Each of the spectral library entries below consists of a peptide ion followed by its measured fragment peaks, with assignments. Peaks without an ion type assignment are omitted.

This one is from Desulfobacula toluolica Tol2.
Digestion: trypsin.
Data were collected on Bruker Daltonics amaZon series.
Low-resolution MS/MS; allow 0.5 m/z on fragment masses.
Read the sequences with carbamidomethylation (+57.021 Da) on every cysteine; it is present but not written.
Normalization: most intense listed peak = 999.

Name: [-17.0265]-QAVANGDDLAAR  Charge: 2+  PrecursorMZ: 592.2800
174.9 169 y(1)+
246.0 434 y(2)+
281.9 162 b(3)+
317.0 249 y(3)+
353.0 211 b(4)+
430.2 91 y(4)+
439.0 46 a(5)+
467.1 581 b(5)+
501.1 591 y(10)++
524.2 94 b(6)+
545.2 49 y(5)+
622.2 93 b(7)-NH3+
660.3 237 y(6)+
717.4 999 y(7)+
814.4 89 y(8)-NH3+
831.4 379 y(8)+
849.2 108 b(9)-H2O+
867.3 224 b(9)+
885.4 201 y(9)-NH3+
902.3 492 y(9)+
938.4 301 b(10)+
992.3 50 b(11)-NH3+
1009.5 142 b(11)+
P(correct): 99%